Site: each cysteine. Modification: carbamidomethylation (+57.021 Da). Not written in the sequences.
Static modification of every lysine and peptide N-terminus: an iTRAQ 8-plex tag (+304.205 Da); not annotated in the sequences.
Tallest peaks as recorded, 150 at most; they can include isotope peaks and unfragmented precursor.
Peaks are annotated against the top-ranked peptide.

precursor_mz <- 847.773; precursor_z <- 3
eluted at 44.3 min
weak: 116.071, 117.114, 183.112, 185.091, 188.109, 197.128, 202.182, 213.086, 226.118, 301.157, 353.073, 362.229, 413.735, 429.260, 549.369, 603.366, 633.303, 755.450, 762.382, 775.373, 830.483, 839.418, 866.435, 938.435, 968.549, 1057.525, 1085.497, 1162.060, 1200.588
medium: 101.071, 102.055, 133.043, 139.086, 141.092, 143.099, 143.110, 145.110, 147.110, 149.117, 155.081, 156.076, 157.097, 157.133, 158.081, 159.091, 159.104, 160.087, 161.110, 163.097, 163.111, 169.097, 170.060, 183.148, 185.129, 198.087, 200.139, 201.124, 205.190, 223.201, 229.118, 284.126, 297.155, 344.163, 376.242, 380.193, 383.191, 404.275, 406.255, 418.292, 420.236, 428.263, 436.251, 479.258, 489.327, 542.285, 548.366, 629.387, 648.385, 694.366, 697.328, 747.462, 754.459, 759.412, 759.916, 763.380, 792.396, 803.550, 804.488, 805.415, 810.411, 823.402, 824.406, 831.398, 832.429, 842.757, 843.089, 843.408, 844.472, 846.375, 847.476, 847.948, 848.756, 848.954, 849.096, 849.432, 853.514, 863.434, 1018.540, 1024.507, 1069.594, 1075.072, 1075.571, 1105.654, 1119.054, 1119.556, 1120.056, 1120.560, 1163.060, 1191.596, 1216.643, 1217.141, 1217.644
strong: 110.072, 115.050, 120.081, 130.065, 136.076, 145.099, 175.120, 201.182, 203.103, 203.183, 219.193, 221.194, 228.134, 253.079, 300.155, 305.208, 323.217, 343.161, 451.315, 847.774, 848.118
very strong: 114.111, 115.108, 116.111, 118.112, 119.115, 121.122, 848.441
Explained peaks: y1 +R = 175.120, y4 +GPV = 428.263, y6 +HE = 694.366, y7 +E = 823.402, y8 +D = 938.435, y9 +F = 1085.497, b1 +M = 436.251, b3 +CT = 697.328, b4 +L = 810.411, b6 +VD = 1024.507, b12 2+ = 1057.525, b4-H2O = 792.396, prec 3+ = 847.774, Imm-E = 102.055, Imm-H = 110.072, Imm-C(cam) = 133.043, reporter ion = 114.111, reporter ion = 115.108, reporter ion = 116.111, reporter ion = 117.114, reporter ion = 118.112, reporter ion = 119.115, reporter ion = 121.122, y7 M+1 = 824.406
Hits:
  MCTLVDKFDEHEGPVR, high, 90%
Modified residues: only the fixed ones
Formula: C96[13C]14H177N29[15N]2O33S2
Calculated monoisotopic mass: 2540.2977 Da
Share of listed intensity explained: 32%
Backbone bonds with an ion: 10 of 15
Protein: Coatomer subunit alpha (C7M84_017565, A0A3R7NR42)
Residues: 282-297
Neutral mass: 2540.297 Da
Order not fixed by the main ion series: C2-T3, V5-D6, H11-E12, G13-V15
Apparently also in the isolation window: GSIDDAICDSHTDVPAGLLAGR (3+), giving y8 = 754.459, b6 = 863.434, y10 = 968.549, y11 = 1069.594

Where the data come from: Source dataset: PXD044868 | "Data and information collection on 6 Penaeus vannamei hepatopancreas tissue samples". The sample originates from Penaeus vannamei. Shrimp (Penaeus vannamei) were injected with dsRNA against interferon regulatory factor (PvIRF) or control EGFP dsRNA, then infected with white spot syndrome virus 12 h later. Hepatopancreas was collected 12 h after infection, pooled into three subgroups per group, and profiled by iTRAQ quantitative proteomics. The proteins had been digested by trypsin. Tandem mass spectra were obtained on Q Exactive HF.